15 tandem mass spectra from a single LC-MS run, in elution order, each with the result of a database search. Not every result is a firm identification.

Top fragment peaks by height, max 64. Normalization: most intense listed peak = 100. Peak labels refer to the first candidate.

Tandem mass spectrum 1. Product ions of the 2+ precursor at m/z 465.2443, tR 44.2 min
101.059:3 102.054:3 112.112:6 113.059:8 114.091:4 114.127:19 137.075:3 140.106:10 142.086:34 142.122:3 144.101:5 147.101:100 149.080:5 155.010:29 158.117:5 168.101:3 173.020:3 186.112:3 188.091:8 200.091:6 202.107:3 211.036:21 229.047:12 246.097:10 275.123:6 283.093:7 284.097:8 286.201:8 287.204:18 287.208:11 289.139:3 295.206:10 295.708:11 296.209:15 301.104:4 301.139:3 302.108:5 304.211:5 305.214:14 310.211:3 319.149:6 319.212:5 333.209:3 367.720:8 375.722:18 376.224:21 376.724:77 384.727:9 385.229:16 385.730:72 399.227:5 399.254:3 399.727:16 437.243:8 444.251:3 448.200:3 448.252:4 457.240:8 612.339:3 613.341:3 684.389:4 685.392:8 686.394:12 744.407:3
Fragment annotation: -
Candidates, best first: not identified

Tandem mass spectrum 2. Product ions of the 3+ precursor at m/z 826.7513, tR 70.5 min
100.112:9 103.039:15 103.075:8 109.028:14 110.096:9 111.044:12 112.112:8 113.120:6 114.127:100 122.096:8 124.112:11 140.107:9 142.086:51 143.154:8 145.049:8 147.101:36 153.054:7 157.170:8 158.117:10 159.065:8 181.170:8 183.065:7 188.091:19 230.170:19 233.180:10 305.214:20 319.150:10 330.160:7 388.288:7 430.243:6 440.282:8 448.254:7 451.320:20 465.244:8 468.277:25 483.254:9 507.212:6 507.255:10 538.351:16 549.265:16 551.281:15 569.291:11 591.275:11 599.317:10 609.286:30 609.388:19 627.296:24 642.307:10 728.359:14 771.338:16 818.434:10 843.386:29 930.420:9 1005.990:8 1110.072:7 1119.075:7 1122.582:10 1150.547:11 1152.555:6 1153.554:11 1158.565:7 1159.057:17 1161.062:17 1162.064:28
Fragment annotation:
305.21: intact tag
440.28: a(1)
451.32: y(1)
468.28: b(1)
538.35: y(2)
599.32: b(2)
609.39: y(3)
728.36: b(3)
818.43: y(8)++
843.39: b(4)
930.42: b(5)
1005.99: y(11)++
Candidates, best first:
- (tmtpro)-YMEDSTY(ph)YK(tmtpro)ASK(tmtpro) (60%)
- (tmtpro)-YMEDSTYY(ph)K(tmtpro)ASK(tmtpro) (35%)
These differ only in where the modification sits.
Organism: Homo sapiens

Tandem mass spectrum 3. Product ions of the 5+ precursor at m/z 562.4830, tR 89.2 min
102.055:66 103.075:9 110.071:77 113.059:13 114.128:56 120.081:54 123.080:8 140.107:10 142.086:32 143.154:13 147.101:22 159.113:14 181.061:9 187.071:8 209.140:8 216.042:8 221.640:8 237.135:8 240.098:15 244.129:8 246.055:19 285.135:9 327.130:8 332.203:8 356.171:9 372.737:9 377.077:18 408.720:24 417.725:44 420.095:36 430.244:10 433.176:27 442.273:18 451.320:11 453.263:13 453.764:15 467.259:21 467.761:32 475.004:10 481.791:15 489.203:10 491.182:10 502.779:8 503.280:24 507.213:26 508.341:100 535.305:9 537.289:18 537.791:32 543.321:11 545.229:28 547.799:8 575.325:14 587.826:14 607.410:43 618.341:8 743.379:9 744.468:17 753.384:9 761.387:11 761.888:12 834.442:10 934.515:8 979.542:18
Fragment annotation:
102.06: imm(E)
110.07: imm(H)
120.08: imm(F)
187.07: internal-GE
209.14: internal-HV-CO
221.64: b(1)++
237.14: internal-HV
244.13: internal-SGV
285.14: internal-FH
356.17: internal-AFH
372.74: y(4)++
408.72: b(5)-H2O++
417.73: b(5)++
442.27: b(1)
451.32: y(1)
467.26: b(6)++
481.79: y(6)++
502.78: b(7)++
508.34: y(2)
537.29: b(8)-H3PO4++
543.32: b(2)
607.41: y(3)
618.34: y(9)++
744.47: y(4)
834.44: b(5)
Candidates, best first:
- (tmtpro)-HTFSGVAS(ph)VESSSGEAFHVGK(tmtpro) (90%)
Organism: Bos taurus

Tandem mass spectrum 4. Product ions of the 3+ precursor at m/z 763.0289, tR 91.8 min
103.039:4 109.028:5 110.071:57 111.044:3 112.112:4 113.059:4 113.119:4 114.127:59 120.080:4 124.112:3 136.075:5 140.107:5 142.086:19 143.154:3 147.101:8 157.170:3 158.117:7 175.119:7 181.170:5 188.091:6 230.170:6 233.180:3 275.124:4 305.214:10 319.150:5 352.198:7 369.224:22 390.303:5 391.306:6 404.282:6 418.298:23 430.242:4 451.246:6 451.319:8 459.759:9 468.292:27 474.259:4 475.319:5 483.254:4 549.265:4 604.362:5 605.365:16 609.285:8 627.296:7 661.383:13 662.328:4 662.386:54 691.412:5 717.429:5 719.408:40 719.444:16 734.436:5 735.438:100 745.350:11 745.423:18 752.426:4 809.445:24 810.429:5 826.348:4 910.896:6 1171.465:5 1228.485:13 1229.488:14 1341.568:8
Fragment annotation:
110.07: imm(H)
120.08: imm(F)
136.08: imm(Y)
175.12: y(1)
305.21: intact tag
352.20: y(3)-NH3
369.22: y(3)
404.28: b(1)
468.29: y(4)
752.43: b(4)
809.45: b(5)
826.35: y(6)
1171.47: y(9)
1228.49: y(10)
1229.49: y(10) isotope
1341.57: y(11)
Candidates, best first:
- (tmtpro)-VFSNGHLGSEEY(ph)DVPPR (99%)
Organism: Homo sapiens

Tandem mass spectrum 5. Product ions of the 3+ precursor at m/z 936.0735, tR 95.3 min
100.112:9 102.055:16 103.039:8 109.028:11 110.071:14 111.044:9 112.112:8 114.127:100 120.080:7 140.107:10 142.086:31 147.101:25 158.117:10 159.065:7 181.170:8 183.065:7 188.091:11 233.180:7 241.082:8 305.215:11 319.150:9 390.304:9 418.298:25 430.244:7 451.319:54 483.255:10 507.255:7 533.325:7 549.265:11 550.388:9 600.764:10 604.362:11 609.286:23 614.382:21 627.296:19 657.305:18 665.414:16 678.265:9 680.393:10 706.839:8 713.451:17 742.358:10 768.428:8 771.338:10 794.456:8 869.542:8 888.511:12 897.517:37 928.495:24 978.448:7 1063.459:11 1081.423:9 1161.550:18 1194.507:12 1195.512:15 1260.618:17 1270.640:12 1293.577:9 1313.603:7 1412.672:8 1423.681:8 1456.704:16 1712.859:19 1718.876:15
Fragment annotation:
102.06: imm(E)
120.08: imm(F)
305.22: intact tag
533.33: b(2)
680.39: b(3)
Candidates, best first:
- (tmtpro)-EVFSSC(cam)SSEVVLSGDDEEY(ph)QR (50%)
- something unlisted (50%)

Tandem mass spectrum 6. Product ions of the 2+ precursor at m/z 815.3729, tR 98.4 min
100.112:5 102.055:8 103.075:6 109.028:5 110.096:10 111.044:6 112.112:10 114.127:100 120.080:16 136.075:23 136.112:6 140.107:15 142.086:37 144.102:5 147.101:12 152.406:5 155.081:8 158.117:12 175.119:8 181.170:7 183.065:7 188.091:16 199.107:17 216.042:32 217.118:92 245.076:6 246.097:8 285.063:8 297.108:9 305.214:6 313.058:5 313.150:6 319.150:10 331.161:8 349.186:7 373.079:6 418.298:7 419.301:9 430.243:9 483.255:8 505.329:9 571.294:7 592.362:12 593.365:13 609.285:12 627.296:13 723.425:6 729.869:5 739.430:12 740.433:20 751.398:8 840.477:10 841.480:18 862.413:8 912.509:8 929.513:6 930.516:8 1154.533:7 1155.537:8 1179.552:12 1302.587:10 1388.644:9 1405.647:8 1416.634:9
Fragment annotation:
102.06: y(1)-H2O
120.08: imm(F)
136.08: imm(Y)
199.11: y(2)-H2O
216.04: imm(Y(ph))
217.12: y(2)
305.21: intact tag
313.15: y(3)-H2O
331.16: y(3)
418.30: b(1)
505.33: b(2)
592.36: b(3)
739.43: b(4)
840.48: b(5)
Candidates, best first:
- (tmtpro)-LSSFTSY(ph)ENPT (55%)
- (tmtpro)-LSSFTS(ph)YENPT (40%)
These differ only in where the modification sits.
Organism: Homo sapiens

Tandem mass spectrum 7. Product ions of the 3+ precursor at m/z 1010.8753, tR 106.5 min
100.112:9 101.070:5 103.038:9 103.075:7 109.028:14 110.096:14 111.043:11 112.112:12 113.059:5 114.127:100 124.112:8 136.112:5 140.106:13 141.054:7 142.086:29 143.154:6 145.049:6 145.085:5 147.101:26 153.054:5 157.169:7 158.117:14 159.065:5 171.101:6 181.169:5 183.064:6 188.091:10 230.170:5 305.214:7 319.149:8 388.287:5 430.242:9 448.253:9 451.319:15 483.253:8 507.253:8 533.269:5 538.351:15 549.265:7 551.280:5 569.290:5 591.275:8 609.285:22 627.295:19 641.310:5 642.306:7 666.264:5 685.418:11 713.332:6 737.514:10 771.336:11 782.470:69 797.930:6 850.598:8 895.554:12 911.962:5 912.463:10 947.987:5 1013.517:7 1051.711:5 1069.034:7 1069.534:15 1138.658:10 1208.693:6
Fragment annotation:
101.07: imm(Q)
305.21: intact tag
451.32: y(1)
538.35: y(2)
685.42: y(3)
737.51: b(1)
782.47: y(4)
850.60: b(2)
895.55: y(5)
911.96: b(10)++
912.46: b(10)++ isotope
1208.69: y(9)
Candidates, best first:
- (tmtpro)-K(tmtpro)LSLGQY(ph)DNDAGGQLPFSK(tmtpro) (90%)
Organism: Homo sapiens

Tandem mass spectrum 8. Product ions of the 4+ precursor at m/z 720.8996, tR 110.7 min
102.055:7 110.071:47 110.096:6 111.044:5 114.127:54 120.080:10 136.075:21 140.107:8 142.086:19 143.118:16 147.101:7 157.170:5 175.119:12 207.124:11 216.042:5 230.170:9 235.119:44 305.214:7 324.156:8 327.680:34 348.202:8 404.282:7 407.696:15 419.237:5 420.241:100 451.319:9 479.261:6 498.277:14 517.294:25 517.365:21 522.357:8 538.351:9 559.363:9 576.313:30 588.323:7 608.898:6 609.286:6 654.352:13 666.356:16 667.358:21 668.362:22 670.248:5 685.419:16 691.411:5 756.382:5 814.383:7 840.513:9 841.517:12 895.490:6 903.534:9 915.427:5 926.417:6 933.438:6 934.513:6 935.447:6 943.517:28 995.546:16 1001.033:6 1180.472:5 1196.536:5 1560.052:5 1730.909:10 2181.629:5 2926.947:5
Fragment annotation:
102.06: imm(E)
110.07: imm(H)
120.08: imm(F)
136.08: imm(Y)
207.12: internal-PH-CO
216.04: imm(Y(ph))
235.12: internal-PH
305.21: intact tag
327.68: b(3)++
348.20: internal-PHL
420.24: b(1)
451.32: y(1)
479.26: internal-HLLD
498.28: b(6)++
517.29: b(2)
538.35: y(2)
559.36: y(4)++
576.31: internal-PHLLD
588.32: b(8)-H2O++
608.90: y(5)++
654.35: b(3)
670.25: internal-PTVEY(ph)
685.42: y(3)
934.51: y(10)-H2O++
943.52: y(10)++
995.55: b(6)
1001.03: y(11)++
Candidates, best first:
- (tmtpro)-DPHLLDPTVEY(ph)VK(tmtpro)FSK(tmtpro) (60%)
- (tmtpro)-DPHLLDPT(ph)VEYVK(tmtpro)FSK(tmtpro) (40%)
These differ only in where the modification sits.
Organism: Homo sapiens

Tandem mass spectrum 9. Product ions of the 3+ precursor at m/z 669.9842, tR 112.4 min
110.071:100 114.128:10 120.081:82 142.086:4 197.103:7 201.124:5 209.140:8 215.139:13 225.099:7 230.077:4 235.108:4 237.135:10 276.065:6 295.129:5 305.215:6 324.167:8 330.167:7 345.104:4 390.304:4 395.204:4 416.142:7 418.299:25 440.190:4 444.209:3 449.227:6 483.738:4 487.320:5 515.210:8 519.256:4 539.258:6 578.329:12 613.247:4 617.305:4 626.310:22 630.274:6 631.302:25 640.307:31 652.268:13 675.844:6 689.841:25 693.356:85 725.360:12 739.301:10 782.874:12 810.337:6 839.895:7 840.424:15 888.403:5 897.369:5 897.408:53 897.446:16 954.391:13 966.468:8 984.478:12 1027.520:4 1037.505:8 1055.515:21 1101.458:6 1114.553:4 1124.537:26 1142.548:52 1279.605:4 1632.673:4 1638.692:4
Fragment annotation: -
Candidates, best first: unknown

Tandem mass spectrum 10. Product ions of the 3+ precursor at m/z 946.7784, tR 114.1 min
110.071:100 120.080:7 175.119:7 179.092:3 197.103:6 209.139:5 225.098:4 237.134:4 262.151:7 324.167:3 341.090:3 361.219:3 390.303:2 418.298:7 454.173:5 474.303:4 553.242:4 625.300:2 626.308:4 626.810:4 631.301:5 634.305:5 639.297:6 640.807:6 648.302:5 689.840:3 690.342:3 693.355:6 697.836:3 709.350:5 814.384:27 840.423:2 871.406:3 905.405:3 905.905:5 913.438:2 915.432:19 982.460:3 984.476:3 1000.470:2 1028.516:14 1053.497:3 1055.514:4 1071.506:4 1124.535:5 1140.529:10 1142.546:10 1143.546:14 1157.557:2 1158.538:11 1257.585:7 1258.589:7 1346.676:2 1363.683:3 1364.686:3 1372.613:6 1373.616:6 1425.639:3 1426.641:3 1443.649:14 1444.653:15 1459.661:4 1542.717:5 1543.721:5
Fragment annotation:
110.07: imm(H)
120.08: imm(F)
175.12: y(1)
1053.50: y(8)
1124.54: y(9)
1157.56: b(8)
1258.59: b(9)
1372.61: b(10)
1373.62: b(10) isotope
1425.64: b(11)-H2O
1426.64: b(11)-NH3
1443.65: b(11)
1444.65: b(11) isotope
Candidates, best first:
- (tmtpro)-GMGDHAFHTNARDALNVS(ph)QAWR (85%)
- something unlisted (15%)
Organism: Homo sapiens

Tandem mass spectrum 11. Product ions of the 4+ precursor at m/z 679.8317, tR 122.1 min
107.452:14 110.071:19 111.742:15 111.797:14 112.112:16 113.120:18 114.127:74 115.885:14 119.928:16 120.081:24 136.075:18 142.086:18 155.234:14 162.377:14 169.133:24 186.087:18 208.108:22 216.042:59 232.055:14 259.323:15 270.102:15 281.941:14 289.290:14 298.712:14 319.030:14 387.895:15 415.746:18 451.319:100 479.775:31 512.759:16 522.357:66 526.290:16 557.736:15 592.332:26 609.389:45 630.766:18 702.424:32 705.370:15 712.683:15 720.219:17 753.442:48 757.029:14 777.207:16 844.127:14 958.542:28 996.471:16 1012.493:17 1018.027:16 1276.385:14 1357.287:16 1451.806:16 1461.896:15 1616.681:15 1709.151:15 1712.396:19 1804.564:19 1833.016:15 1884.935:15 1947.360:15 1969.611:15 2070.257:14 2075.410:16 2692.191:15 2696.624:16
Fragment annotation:
110.07: imm(H)
120.08: imm(F)
136.08: imm(Y)
216.04: imm(Y(ph))
415.75: b(4)++
451.32: y(1)
479.78: b(5)++
522.36: y(2)
592.33: b(7)++
609.39: y(3)
702.42: b(3)
753.44: y(5)
958.54: b(5)
996.47: y(6)
Candidates, best first:
- (tmtpro)-FIHQQPQSSS(ph)PVY(ph)GSSAK(tmtpro) (70%)
- (tmtpro)-FIHQQPQSS(ph)SPVY(ph)GSSAK(tmtpro) (15%)
- (tmtpro)-FIHQQPQS(ph)SSPVY(ph)GSSAK(tmtpro) (10%)
These differ only in where the modification sits.
Organism: Homo sapiens

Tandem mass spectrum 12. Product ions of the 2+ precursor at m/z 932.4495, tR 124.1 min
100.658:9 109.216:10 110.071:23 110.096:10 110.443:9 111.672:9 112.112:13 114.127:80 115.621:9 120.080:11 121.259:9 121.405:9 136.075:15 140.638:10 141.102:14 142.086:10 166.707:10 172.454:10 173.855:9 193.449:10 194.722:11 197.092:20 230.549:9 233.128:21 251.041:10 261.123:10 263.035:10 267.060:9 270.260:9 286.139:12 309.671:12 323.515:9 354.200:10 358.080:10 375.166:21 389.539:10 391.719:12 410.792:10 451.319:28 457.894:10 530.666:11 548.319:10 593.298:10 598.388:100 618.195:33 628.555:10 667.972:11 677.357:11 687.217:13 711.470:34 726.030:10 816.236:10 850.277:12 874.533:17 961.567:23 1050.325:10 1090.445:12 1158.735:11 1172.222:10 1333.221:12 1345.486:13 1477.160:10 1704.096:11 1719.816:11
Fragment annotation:
120.08: imm(F)
136.08: imm(Y)
197.09: b(2)-H2O
286.14: b(3)
451.32: y(1)
598.39: y(2)
618.20: internal-PY(ph)NY
711.47: y(3)
874.53: y(4)
961.57: y(5)
Candidates, best first:
- (ac)-ATAPY(ph)NYSYIFK(tmtpro) (55%)
- (ac)-ATAPYNY(ph)SYIFK(tmtpro) (40%)
These differ only in where the modification sits.
Organism: Homo sapiens

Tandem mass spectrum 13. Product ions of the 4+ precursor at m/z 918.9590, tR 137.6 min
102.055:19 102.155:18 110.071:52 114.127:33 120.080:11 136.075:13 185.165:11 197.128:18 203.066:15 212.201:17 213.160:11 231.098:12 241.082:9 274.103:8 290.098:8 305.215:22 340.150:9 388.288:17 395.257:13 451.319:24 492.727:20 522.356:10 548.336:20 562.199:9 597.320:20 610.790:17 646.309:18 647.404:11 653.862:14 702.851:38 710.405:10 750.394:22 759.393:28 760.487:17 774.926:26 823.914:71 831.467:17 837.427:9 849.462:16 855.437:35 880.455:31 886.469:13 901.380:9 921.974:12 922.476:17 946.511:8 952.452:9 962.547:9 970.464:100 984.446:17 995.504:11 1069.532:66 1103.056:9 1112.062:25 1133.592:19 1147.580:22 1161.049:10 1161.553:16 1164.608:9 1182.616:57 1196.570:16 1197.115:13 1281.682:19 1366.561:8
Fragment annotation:
102.06: imm(E)
110.07: imm(H)
185.17: internal-VL-CO
203.07: y(2)-H2O
213.16: internal-VL
231.10: internal-TE
274.10: internal-SDA
290.10: internal-SDS
305.22: intact tag
492.73: b(6)++
548.34: internal-DK(tmtpro)
597.32: b(9)-H3PO4++
610.79: b(8)++
646.31: b(9)++
647.40: internal-VDK(tmtpro)
653.86: b(10)-H3PO4++
702.85: b(10)++
710.41: b(11)-H3PO4++
750.39: b(11)-H2O++
759.39: b(11)++
760.49: internal-LVDK(tmtpro)
774.93: b(12)-H3PO4++
823.91: b(12)++
831.47: b(13)-H3PO4++
837.43: y(5)-H2O
855.44: y(5)
880.46: b(13)++
886.47: b(6)-H3PO4
921.97: b(14)-H2O++
922.48: b(14)-H2O++ isotope
946.51: b(15)-H3PO4++
952.45: y(6)-H2O
970.46: y(6)
984.45: b(6)
995.50: b(15)++
1069.53: y(7)
1112.06: b(18)-H3PO4++
1147.58: b(19)-H3PO4++
1161.05: b(18)++
1161.55: b(18)++ isotope
1164.61: y(8)-H2O
1182.62: y(8)
1196.57: b(19)++
1197.12: b(20)-H3PO4++
1281.68: y(9)
Candidates, best first:
- (tmtpro)-RGSS(ph)PDVHALLEITEESDAVLVDK(tmtpro)SDSD (85%)
- (tmtpro)-RGS(ph)SPDVHALLEITEESDAVLVDK(tmtpro)SDSD (15%)
These differ only in where the modification sits.
Organism: Homo sapiens

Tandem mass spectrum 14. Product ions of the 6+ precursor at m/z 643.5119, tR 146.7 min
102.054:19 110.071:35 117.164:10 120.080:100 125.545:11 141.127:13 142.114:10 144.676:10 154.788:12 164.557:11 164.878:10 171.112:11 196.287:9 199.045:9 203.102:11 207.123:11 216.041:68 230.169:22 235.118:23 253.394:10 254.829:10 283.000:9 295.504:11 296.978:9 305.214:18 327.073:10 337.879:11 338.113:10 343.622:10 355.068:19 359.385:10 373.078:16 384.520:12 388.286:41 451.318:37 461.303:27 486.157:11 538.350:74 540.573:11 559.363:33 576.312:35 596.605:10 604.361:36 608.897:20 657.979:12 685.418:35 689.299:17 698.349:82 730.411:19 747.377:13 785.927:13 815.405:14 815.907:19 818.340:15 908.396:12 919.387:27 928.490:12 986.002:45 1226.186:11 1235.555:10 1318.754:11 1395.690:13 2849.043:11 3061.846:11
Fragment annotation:
102.05: imm(E)
110.07: imm(H)
120.08: imm(F)
207.12: internal-PH-CO
216.04: imm(Y(ph))
235.12: internal-PH
305.21: intact tag
355.07: internal-EY(ph)-H2O
373.08: internal-EY(ph)
451.32: y(1)
538.35: y(2)
559.36: y(4)++
576.31: internal-PHLLD
608.90: y(5)++
685.42: y(3)
698.35: b(9)++
730.41: y(6)++
785.93: y(7)-H2O++
815.41: b(11)++
815.91: b(11)++ isotope
928.49: b(13)++
986.00: b(14)++
1395.69: b(9)
Candidates, best first:
- (tmtpro)-HGETFTFRDPHLLDPTVEY(ph)VK(tmtpro)FSK(tmtpro) (85%)
- something unlisted (15%)
Organism: Homo sapiens

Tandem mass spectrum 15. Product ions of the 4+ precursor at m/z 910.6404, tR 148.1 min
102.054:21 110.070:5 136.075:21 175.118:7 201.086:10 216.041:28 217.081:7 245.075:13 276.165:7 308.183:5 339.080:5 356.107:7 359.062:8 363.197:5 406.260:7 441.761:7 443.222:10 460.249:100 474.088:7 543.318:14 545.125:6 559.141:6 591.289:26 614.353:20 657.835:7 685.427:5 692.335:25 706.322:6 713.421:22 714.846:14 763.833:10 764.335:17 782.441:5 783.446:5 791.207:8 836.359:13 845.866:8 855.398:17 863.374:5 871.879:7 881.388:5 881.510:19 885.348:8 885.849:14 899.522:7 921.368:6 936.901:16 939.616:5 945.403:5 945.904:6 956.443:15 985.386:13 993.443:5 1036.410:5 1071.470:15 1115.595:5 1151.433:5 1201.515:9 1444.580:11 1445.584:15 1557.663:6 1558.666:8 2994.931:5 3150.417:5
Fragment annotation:
102.05: imm(E)
110.07: imm(H)
136.08: imm(Y)
175.12: y(1)
201.09: internal-AE
216.04: imm(Y(ph))
217.08: internal-SE
245.08: internal-DE
276.17: y(2)
359.06: internal-DY(ph)
363.20: y(3)
406.26: b(1)
443.22: y(4)-NH3
460.25: y(4)
474.09: internal-DDY(ph)
543.32: b(2)
545.13: internal-DDY(ph)A
559.14: internal-DY(ph)AE
591.29: y(5)
614.35: b(3)
685.43: a(4)
692.34: y(6)
706.32: b(10)++
713.42: b(4)
714.85: b(11)-H3PO4++
763.83: b(11)++
764.34: b(11)++ isotope
782.44: b(5)-H2O
836.36: b(12)-H3PO4++
855.40: y(7)
871.88: b(13)-H3PO4++
881.51: b(6)-H2O
885.35: b(12)++
885.85: b(12)++ isotope
899.52: b(6)
956.44: y(8)
985.39: b(14)++
1071.47: y(9)
1115.60: b(8)
1444.58: y(12)
1445.58: y(12) isotope
1557.66: y(13)
1558.67: y(13) isotope
Candidates, best first:
- (tmtpro)-THAVSVSET(ph)DDY(ph)AEIIDEEDTYTMPSTR (90%)
- (tmtpro)-THAVSVS(ph)ETDDY(ph)AEIIDEEDTYTMPSTR (5%)
These differ only in where the modification sits.
Organism: Homo sapiens

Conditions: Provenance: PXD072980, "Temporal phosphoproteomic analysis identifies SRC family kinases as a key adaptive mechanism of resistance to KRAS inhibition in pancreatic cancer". The analysed material came from Homo sapiens. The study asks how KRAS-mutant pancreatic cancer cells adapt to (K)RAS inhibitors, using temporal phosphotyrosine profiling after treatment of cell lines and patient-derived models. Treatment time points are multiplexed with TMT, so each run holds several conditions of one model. Recorded for this sample: strain: SW1990; material: pancreatic cancer cells. For digestion, trypsin was used. Spectra from Orbitrap Exploris 480, fragmentation method HCD.